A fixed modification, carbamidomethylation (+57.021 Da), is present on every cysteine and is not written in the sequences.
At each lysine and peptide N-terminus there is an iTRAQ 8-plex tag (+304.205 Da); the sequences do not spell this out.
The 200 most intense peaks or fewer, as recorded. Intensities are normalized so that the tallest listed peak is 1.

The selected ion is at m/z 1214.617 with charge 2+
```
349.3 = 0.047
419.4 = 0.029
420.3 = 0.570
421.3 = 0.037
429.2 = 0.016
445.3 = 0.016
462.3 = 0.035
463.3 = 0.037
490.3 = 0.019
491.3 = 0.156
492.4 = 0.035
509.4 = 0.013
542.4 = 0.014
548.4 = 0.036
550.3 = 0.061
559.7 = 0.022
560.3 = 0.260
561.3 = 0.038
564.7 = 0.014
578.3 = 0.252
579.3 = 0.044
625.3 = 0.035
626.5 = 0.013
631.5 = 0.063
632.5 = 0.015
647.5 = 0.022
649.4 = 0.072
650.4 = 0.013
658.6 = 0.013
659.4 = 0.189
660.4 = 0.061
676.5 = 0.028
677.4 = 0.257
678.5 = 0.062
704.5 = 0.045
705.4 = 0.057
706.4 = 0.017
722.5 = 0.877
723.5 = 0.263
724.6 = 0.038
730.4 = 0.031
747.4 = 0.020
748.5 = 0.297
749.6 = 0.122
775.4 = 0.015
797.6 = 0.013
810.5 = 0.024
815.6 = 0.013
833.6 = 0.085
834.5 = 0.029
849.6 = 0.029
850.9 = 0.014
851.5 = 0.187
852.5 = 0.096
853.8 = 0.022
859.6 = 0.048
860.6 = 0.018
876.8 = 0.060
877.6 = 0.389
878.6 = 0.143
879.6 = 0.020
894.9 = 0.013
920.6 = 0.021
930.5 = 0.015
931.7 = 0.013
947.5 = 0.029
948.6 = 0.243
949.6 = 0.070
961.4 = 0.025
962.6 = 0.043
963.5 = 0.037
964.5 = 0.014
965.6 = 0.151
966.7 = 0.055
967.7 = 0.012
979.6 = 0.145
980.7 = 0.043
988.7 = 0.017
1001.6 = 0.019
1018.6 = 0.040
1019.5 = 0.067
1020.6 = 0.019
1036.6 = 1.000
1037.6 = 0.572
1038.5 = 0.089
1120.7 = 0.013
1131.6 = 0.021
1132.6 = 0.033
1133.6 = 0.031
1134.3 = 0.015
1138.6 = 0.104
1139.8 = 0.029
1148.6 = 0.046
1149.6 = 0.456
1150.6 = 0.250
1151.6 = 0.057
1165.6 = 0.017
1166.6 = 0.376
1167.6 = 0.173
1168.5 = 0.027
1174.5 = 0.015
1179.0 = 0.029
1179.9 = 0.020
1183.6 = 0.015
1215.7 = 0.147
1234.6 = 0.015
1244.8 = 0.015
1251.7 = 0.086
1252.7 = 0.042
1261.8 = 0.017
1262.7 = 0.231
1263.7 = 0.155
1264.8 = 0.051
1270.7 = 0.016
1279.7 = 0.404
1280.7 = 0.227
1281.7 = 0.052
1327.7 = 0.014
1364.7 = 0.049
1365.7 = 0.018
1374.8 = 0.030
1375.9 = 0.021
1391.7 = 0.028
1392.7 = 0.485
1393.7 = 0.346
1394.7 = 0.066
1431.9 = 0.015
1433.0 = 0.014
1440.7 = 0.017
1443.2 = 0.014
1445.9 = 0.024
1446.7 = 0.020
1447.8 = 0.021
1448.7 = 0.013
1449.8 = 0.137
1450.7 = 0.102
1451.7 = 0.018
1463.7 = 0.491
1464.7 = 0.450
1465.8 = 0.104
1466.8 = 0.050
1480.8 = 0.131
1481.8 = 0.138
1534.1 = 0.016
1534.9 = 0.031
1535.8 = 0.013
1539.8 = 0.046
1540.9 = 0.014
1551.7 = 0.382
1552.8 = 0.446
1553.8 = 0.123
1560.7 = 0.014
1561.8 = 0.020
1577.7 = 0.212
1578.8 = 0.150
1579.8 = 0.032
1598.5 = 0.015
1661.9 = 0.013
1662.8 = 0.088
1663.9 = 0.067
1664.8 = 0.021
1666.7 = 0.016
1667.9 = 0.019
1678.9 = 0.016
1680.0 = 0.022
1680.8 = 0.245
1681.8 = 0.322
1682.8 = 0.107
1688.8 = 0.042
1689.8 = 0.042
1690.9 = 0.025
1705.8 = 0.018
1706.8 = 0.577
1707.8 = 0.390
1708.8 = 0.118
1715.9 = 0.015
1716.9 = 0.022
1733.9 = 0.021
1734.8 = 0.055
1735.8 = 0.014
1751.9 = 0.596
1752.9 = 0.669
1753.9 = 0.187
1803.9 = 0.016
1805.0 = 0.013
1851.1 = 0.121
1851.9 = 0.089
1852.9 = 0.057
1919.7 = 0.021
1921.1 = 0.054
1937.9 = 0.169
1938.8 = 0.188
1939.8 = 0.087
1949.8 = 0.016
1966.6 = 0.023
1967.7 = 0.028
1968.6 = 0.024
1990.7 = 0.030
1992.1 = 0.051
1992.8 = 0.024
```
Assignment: DASVAEAW(diox)LLGQEPYLSSR
How sure: very likely
PTMs: dioxidation on W8
Molecular formula: C100[13C]7H166N27[15N]O36
Share of listed intensity explained: 75%
Cleavages seen: 16 of 18
Residues the ladder does not order: S17-R19
Marked peaks:
y3 349.3
b1 420.3
b1 isotope 421.3
y4 462.3
a2 463.3
b2 491.3
b2 isotope 492.4
a3 550.3
b3-H2O 560.3
b3 578.3
b3 isotope 579.3
y5 625.3
y5 isotope 626.5
a4 649.4
b4-H2O 659.4
b4 677.4
b4 isotope 678.5
y6-H2O 704.5
y6-NH3 705.4
y6-NH3 isotope 706.4
y6 722.5
y6 isotope 723.5
b5-H2O 730.4
b5 748.5
b5 isotope 749.6
y7 851.5
y7 isotope 852.5
b6-H2O 859.6
b6-H2O isotope 860.6
b6 877.6
b6 isotope 878.6
a7 920.6
b7 948.6
b7 isotope 949.6
y8-NH3 962.6
y8 979.6
y8 isotope 980.7
y9-H2O 1018.6
y9-NH3 1019.5
y9-NH3 isotope 1020.6
y9 1036.6
y9 isotope 1037.6
y10-H2O 1131.6
y10-NH3 1132.6
a8 1138.6
b8-H2O 1148.6
y10 1149.6
y10 isotope 1150.6
b8 1166.6
b8 isotope 1167.6
a9 1251.7
y11 1262.7
y11 isotope 1263.7
b9 1279.7
b9 isotope 1280.7
a10 1364.7
b10-H2O 1374.8
b10-H2O isotope 1375.9
b10 1392.7
b10 isotope 1393.7
b11 1449.8
b11 isotope 1450.7
y12 1480.8
y12 isotope 1481.8
y13-NH3 1534.9
y13-NH3 isotope 1535.8
y13 1551.7
y13 isotope 1552.8
b12 1577.7
b12 isotope 1578.8
y14-H2O 1662.8
y14 1680.8
b13 1706.8
b13 isotope 1707.8
y15-H2O 1733.9
y15-NH3 1734.8
y15-NH3 isotope 1735.8
y15 1751.9
y15 isotope 1752.9
y16 1851.1
y16 isotope 1851.9
y17 1937.9
y17 isotope 1938.8
y18-NH3 1992.1

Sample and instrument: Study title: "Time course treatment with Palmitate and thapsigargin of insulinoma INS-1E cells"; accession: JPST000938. Species sampled: Rattus rattus. Rat INS-1E insulinoma cells were treated with palmitate or thapsigargin over a time course (0, 4, 16, 24 h) in biological duplicate, each set labelled with iTRAQ 8-plex. The study maps the beta-cell proteome response to lipotoxicity and ER stress. Sample details: material: INS-1E insulinoma cells; strain: INS-1E. Peptides were produced with trypsin as the protease. MS/MS on LTQ Orbitrap Velos, fragmentation by CID. The fragment scans are low resolution (about ±0.5 m/z).